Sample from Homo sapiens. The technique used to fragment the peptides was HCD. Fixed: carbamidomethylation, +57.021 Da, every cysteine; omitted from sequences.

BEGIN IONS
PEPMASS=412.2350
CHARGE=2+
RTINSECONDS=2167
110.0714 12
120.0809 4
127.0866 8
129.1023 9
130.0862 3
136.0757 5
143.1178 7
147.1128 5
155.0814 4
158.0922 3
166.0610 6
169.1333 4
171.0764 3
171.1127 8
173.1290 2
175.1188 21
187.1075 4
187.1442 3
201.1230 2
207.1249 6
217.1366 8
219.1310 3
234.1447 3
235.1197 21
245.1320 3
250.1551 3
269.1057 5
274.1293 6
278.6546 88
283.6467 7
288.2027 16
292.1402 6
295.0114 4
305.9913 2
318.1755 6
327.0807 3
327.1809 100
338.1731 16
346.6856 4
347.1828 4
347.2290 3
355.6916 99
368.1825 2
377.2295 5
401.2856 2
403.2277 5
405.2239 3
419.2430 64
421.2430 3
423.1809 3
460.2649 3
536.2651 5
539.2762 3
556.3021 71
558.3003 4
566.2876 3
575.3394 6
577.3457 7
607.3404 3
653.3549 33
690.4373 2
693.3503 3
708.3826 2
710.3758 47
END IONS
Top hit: LGPHMLR, 99%
Elemental formula: C36H62N12O8S; Calculated monoisotopic mass: 822.4534 Da; Mass error: +2.4 ppm; Observed mass: 822.455 Da
Peaks accounted for: {"y(5)(2+)": 327.1809, "y(6)(2+)": 355.6916, "y(4)(2+)": 278.6546, "y(4)": 556.3021, "y(3)": 419.2430, "y(6)": 710.3758, "y(5)": 653.3549, "internal-PH": 235.1197, "y(1)": 175.1188, "y(2)": 288.2027, "imm. H": 110.0714, "b(2)": 171.1127, "internal-ML-CO": 217.1366, "internal-GP-CO": 127.0866, "a(2)": 143.1178, "internal-GPH": 292.1402, "internal-PH-CO": 207.1249, "precursor-H2O(2+)": 403.2277, "b(5)": 536.2651, "internal-HM": 269.1057, "a(4)": 377.2295, "internal-GP": 155.0814, "y(4)-NH3": 539.2762, "b(3)-H2O": 250.1551, "y(6)-NH3": 693.3503, "internal-GPHM": 423.1809, "y(1)-NH3": 158.0922, "b(4)": 405.2239, "internal-ML": 245.1320}